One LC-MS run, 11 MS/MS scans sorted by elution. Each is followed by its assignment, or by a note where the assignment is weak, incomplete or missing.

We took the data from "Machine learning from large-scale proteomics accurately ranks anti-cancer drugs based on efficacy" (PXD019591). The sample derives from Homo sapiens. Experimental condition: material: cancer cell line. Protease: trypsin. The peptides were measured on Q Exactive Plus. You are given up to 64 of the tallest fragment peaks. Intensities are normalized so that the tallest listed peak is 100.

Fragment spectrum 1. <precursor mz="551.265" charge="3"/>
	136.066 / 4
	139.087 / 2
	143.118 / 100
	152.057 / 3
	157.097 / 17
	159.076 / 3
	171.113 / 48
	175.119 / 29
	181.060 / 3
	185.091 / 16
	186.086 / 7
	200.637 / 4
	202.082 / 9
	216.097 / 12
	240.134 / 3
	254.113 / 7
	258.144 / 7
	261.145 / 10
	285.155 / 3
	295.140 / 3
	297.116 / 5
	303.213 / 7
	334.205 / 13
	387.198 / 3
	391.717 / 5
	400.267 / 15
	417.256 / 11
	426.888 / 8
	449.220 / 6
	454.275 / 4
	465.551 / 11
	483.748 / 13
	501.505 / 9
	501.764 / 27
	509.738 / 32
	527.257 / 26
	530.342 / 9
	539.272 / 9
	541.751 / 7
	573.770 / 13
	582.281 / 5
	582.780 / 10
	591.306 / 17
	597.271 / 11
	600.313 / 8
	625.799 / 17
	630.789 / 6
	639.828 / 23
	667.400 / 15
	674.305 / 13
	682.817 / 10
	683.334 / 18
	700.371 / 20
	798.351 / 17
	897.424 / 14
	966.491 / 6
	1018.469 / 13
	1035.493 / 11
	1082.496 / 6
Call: VASPSQGQVGSSS[Phospho]PKR
Estimated confidence: 0.65
Other possibilities: VASPSQGQVGSS[Phospho]SPKR (prob. 0.15); VASPSQGQVGS[Phospho]SSPKR (prob. 0.15)
The site of the modification is ambiguous.
Fragment ions for the first candidate: 175.12 (y1+), 303.21 (y2+), 400.27 (y3+), 200.64 (y3++), 798.35 (y7+), 897.42 (y8+), 1082.50 (y10+), 541.75 (y10++), 465.55 (y13+++), 171.11 (b2+), 258.14 (b3+), 700.37 (y7-H3PO4+), 597.27 (y11-NH3++), 600.31 (y12-H3PO4++), 240.13 (b3-H2O+), 143.12 (a2+), 285.16 (int. GQV)

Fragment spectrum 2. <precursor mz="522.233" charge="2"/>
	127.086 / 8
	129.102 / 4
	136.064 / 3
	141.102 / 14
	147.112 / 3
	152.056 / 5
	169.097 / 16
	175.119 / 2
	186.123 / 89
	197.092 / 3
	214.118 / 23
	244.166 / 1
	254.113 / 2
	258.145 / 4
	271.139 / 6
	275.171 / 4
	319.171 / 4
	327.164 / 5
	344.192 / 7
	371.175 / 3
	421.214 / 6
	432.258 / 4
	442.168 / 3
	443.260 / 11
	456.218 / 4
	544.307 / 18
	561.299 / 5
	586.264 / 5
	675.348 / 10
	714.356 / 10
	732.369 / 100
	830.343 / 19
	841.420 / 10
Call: NVGMTVS[Phospho]QK
Estimated confidence: 0.99
Other possibilities: none close
Fragment ions: 147.11 (y1+), 275.17 (y2+), 442.17 (y3+), 830.34 (y7+), 214.12 (b2+), 271.14 (b3+), 129.10 (y1-H2O+), 258.15 (y2-NH3+), 344.19 (y3-H3PO4+), 443.26 (y4-H3PO4+), 544.31 (y5-H3PO4+), 675.35 (y6-H3PO4+), 732.37 (y7-H3PO4+), 197.09 (b2-NH3+), 254.11 (b3-NH3+), 186.12 (a2+)

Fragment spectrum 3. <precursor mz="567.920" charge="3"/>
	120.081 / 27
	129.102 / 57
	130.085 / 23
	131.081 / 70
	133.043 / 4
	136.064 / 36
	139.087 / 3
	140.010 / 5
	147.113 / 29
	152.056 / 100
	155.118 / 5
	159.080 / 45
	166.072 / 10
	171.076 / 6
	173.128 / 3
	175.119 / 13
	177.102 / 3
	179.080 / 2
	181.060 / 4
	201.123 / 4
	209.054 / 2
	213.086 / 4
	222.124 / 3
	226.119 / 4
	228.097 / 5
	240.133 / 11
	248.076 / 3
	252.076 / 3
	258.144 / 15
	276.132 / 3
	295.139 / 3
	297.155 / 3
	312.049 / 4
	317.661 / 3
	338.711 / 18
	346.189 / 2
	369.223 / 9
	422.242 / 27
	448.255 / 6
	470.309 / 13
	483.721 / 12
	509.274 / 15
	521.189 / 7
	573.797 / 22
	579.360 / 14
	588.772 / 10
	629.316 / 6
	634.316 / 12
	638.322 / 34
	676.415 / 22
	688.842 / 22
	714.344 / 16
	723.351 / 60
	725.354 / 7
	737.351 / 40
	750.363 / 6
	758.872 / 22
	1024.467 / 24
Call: SAS[Phospho]TEELRNPDFQK
Estimated confidence: 0.95
Other possibilities: none close
Fragment ions: 147.11 (y1+), 422.24 (y3+), 634.32 (y5+), 317.66 (y5++), 509.27 (y8++), 573.80 (y9++), 638.32 (y10++), 688.84 (y11++), 129.10 (y1-H2O+), 130.09 (y1-NH3+), 258.14 (y2-NH3+), 629.32 (y10-H2O++), 723.35 (y12-H3PO4++), 758.87 (y13-H3PO4++), 228.10 (b3-H3PO4+), 131.08 (a2+), 213.09 (int. PD), 276.13 (int. FQ), 120.08 (Imm-F)

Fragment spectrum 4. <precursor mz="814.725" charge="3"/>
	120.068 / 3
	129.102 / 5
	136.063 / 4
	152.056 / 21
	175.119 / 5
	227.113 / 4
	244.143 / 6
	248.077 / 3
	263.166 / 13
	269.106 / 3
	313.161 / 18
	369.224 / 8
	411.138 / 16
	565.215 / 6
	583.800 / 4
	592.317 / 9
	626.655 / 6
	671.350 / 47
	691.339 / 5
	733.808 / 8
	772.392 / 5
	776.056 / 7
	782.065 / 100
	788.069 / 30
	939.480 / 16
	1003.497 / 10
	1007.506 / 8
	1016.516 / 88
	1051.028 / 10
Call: SRS[Phospho]PGPPQVDGTPTMSLERPPR
Estimated confidence: 0.90
Other possibilities: none close
Fragment ions: 175.12 (y1+), 369.22 (y3+), 263.17 (y4++), 592.32 (y10++), 671.35 (y12++), 939.48 (y17++), 1016.52 (y19++), 244.14 (b2+), 411.14 (b3+), 565.22 (b5+), 583.80 (y10-NH3++), 1007.51 (y19-H2O++), 1051.03 (y20-H3PO4++), 227.11 (b2-NH3+), 313.16 (b3-H3PO4+), 1003.50 (b10-H3PO4+), 782.07 (parent-H3PO4+++)

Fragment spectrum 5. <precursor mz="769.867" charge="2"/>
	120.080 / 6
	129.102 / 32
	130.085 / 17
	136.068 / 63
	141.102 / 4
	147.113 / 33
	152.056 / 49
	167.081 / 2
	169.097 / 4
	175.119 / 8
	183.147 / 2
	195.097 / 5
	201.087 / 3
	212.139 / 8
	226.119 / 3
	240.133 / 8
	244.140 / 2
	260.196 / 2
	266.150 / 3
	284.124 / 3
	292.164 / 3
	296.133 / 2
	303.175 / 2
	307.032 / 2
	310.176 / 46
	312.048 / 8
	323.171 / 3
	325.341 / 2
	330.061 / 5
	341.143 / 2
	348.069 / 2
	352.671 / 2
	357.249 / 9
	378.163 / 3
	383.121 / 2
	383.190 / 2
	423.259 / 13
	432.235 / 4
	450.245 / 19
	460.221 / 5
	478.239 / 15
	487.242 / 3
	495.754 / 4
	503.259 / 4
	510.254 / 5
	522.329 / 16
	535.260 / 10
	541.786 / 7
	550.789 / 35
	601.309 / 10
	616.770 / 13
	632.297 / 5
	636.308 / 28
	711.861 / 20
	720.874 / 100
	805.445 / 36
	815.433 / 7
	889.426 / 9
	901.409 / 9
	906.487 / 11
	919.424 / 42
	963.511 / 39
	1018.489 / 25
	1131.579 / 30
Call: GS[Phospho]ITHGTPADVLYK
Estimated confidence: 0.60
Other possibilities: GSIT[Phospho]HGTPADVLYK (prob. 0.40)
The site of the modification is ambiguous.
Fragment ions for the first candidate: 147.11 (y1+), 310.18 (y2+), 423.26 (y3+), 522.33 (y4+), 805.45 (y7+), 906.49 (y8+), 963.51 (y9+), 550.79 (y10++), 601.31 (y11++), 129.10 (y1-H2O+), 130.09 (y1-NH3+), 292.16 (y2-H2O+), 541.79 (y10-H2O++), 240.13 (b3-H3PO4+), 478.24 (b5-H3PO4+), 535.26 (b6-H3PO4+), 636.31 (b7-H3PO4+), 919.42 (b10-H3PO4+), 460.22 (b10-H3PO4++), 1018.49 (b11-H3PO4+), 1131.58 (b12-H3PO4+), 720.87 (parent-H3PO4++), 141.10 (int. PA-CO), 169.10 (int. PA), 284.12 (int. PAD), 296.13 (int. THG), 383.19 (int. PADV)

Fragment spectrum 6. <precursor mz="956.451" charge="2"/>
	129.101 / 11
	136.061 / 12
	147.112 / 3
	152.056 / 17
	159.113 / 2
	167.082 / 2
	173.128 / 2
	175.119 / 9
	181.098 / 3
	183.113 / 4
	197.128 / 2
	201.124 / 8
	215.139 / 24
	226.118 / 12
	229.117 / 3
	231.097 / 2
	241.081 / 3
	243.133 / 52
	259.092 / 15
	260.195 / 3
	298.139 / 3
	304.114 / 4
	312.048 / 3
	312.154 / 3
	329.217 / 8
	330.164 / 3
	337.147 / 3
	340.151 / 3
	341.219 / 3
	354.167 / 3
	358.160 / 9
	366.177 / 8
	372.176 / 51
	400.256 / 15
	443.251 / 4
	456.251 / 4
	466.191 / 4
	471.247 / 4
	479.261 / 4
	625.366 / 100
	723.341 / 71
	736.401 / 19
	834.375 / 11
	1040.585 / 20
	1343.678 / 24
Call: IEEVSDTSSLQPQAS[Phospho]LK
Estimated confidence: 0.99
Other possibilities: none close
Fragment ions: 147.11 (y1+), 260.20 (y2+), 723.34 (y6+), 243.13 (b2+), 372.18 (b3+), 471.25 (b4+), 129.10 (y1-H2O+), 329.22 (y3-H3PO4+), 400.26 (y4-H3PO4+), 625.37 (y6-H3PO4+), 834.38 (y7-NH3+), 1343.68 (y13-H3PO4+), 354.17 (b3-H2O+), 215.14 (a2+), 443.25 (a4+), 173.13 (int. SL-CO), 183.11 (int. SL-H2O), 201.12 (int. SL), 226.12 (int. QP), 229.12 (int. EV), 231.10 (int. EE-CO), 241.08 (int. EE-H2O), 259.09 (int. EE), 304.11 (int. SDT), 340.15 (int. EEV-H2O), 358.16 (int. EEV)

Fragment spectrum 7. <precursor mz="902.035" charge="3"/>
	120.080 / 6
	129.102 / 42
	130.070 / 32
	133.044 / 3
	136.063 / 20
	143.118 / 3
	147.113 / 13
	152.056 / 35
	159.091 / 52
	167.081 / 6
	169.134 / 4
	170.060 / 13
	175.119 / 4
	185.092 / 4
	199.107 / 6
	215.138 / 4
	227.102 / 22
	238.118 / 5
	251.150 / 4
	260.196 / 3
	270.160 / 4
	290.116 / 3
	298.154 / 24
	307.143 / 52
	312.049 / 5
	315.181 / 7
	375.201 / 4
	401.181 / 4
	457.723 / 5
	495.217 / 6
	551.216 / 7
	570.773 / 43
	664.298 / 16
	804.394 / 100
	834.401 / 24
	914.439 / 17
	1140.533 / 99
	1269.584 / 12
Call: WKGYTS[Phospho]DDDTWEPEIHLEDC[Carbamidomethyl]K
Estimated confidence: 0.35
Other possibilities: WKGYTSDDDT[Phospho]WEPEIHLEDC[Carbamidomethyl]K (prob. 0.20); WKGYT[Phospho]SDDDTWEPEIHLEDC[Carbamidomethyl]K (prob. 0.20); WKGY[Phospho]TSDDDTWEPEIHLEDC[Carbamidomethyl]K (prob. 0.10)
The site of the modification is ambiguous.
Fragment ions for the first candidate: 147.11 (y1+), 307.14 (y2+), 551.22 (y4+), 664.30 (y5+), 401.18 (y6++), 914.44 (y7+), 457.72 (y7++), 1140.53 (y9+), 570.77 (y9++), 1269.58 (y10+), 315.18 (b2+), 129.10 (y1-H2O+), 290.12 (y2-NH3+), 298.15 (b2-NH3+), 199.11 (int. EP-CO), 227.10 (int. EP), 251.15 (int. IH), 495.22 (int. HLED), 133.04 (Imm-C(cam)), 159.09 (Imm-W)

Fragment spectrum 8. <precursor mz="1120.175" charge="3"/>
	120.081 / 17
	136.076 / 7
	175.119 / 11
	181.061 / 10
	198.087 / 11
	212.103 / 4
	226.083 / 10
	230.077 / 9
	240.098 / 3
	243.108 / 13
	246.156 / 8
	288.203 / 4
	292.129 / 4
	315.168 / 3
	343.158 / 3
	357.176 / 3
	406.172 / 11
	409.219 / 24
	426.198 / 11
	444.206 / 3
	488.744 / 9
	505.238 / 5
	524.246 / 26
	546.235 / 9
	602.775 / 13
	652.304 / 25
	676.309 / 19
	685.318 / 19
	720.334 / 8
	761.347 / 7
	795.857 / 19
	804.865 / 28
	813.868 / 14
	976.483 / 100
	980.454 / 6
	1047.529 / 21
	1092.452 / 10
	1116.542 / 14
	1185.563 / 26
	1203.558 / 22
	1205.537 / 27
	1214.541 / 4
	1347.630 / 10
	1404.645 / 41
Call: QNPTVGSHC[Carbamidomethyl]AGLFSTSVLGGSSS[Phospho]APNLQDYAR
Estimated confidence: 0.70
Other possibilities: QNPTVGSHC[Carbamidomethyl]AGLFSTSVLGGSS[Phospho]SAPNLQDYAR (prob. 0.10); QNPTVGSHC[Carbamidomethyl]AGLFSTSVLGGS[Phospho]SSAPNLQDYAR (prob. 0.05)
The site of the modification is ambiguous.
Fragment ions for the first candidate: 175.12 (y1+), 246.16 (y2+), 409.22 (y3+), 524.25 (y4+), 652.30 (y5+), 976.48 (y8+), 488.74 (y8++), 1047.53 (y9+), 243.11 (b2+), 685.32 (b13++), 1116.54 (y10-H3PO4+), 1347.63 (y13-H3PO4+), 1404.65 (y14-H3PO4+), 226.08 (b2-NH3+), 1092.45 (b11-NH3+), 546.24 (b11-H2O++), 1205.54 (b12-NH3+), 602.78 (b12-H2O++), 676.31 (b13-H2O++), 813.87 (b16-H2O++), 212.10 (int. NP), 315.17 (int. LGGS), 357.18 (int. LQD), 120.08 (Imm-F), 136.08 (Imm-Y)

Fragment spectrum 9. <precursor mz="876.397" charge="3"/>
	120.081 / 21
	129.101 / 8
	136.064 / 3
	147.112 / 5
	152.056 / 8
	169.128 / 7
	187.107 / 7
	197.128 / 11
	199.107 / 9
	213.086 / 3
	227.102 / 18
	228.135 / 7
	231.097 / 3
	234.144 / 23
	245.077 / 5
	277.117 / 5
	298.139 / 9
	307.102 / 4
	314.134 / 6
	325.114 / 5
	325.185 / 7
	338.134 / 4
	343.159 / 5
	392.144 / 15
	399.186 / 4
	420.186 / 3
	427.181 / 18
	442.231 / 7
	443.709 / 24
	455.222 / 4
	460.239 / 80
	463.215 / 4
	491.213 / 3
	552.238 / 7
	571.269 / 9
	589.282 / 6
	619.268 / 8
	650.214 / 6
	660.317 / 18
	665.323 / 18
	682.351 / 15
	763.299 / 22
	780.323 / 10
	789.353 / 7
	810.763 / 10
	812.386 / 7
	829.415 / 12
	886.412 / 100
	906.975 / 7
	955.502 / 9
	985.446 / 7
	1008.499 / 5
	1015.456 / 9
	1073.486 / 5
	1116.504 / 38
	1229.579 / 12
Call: QGS[Phospho]SLNLFEDVQITEPEAEPESK
Estimated confidence: 0.50
Other possibilities: QGSS[Phospho]LNLFEDVQITEPEAEPESK (prob. 0.45)
The site of the modification is ambiguous.
Fragment ions for the first candidate: 147.11 (y1+), 234.14 (y2+), 460.24 (y4+), 589.28 (y5+), 660.32 (y6+), 789.35 (y7+), 886.41 (y8+), 443.71 (y8++), 1015.46 (y9+), 1116.50 (y10+), 1229.58 (y11+), 780.32 (b7+), 129.10 (y1-H2O+), 442.23 (y4-H2O+), 571.27 (y5-H2O+), 455.22 (b5-H3PO4+), 650.21 (b6-NH3+), 682.35 (b7-H3PO4+), 763.30 (b7-NH3+), 829.42 (b8-H3PO4+), 1073.49 (b10-H3PO4+), 199.11 (int. EP-CO), 213.09 (int. TE-H2O), 227.10 (int. EP), 228.14 (int. LN), 231.10 (int. TE), 245.08 (int. ED), 277.12 (int. FE), 298.14 (int. PEA), 314.13 (int. PES), 343.16 (int. DVQ), 392.14 (int. FED), 427.18 (int. EPEA), 491.21 (int. FEDV), 120.08 (Imm-F)

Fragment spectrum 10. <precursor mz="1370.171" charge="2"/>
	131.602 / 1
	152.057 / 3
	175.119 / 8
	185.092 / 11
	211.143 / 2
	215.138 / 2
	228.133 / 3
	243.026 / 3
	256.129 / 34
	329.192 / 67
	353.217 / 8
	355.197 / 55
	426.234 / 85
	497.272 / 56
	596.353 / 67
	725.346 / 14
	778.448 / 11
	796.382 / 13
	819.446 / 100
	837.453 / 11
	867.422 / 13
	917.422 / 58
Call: [Acetyl]-AAAVAAPLAAGGEEAAATTSVPGS[Phospho]PGLPGR
Estimated confidence: 0.90
Other possibilities: none close
Fragment ions: 175.12 (y1+), 329.19 (y3+), 596.35 (y6+), 917.42 (y9+), 185.09 (b2+), 256.13 (b3+), 355.20 (b4+), 426.23 (b5+), 497.27 (b6+), 778.45 (b9+), 819.45 (y9-H3PO4+), 228.13 (a3+), 211.14 (int. PL), 353.22 (int. AAPL)

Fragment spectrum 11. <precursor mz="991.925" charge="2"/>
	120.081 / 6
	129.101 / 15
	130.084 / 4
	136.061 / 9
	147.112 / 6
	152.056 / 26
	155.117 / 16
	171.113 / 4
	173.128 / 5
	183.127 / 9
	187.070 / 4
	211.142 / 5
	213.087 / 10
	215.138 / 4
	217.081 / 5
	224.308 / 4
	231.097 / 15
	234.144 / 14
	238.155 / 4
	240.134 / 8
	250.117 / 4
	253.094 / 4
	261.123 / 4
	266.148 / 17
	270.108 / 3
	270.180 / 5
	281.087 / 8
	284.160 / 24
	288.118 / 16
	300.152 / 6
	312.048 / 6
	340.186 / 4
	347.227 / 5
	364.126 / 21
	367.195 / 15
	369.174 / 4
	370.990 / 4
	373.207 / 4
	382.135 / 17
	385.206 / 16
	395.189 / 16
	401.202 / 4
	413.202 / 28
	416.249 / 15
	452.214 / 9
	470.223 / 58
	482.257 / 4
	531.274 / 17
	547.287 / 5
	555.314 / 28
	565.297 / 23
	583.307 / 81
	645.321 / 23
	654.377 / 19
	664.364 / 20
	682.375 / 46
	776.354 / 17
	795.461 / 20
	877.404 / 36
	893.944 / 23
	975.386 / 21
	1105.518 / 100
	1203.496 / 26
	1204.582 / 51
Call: S[Phospho]LTEGLVLDTMNDS[Phospho]LSK
Estimated confidence: 0.98
Other possibilities: none close
Fragment ions: 147.11 (y1+), 234.14 (y2+), 347.23 (y3+), 975.39 (y8+), 1203.50 (y10+), 281.09 (b2+), 382.14 (b3+), 129.10 (y1-H2O+), 130.08 (y1-NH3+), 416.25 (y4-H3PO4+), 531.27 (y5-H3PO4+), 645.32 (y6-H3PO4+), 776.35 (y7-H3PO4+), 877.40 (y8-H3PO4+), 1105.52 (y10-H3PO4+), 1204.58 (y11-H3PO4+), 284.16 (b3-H3PO4+), 364.13 (b3-H2O+), 413.20 (b4-H3PO4+), 470.22 (b5-H3PO4+), 583.31 (b6-H3PO4+), 682.38 (b7-H3PO4+), 795.46 (b8-H3PO4+), 253.09 (a2+), 171.11 (int. GL), 187.07 (int. EG), 213.09 (int. TE-H2O), 215.14 (int. LT), 217.08 (int. DT), 231.10 (int. TE), 270.11 (int. TEG-H2O), 270.18 (int. GLV), 288.12 (int. TEG), 300.15 (int. EGL), 401.20 (int. LTEG)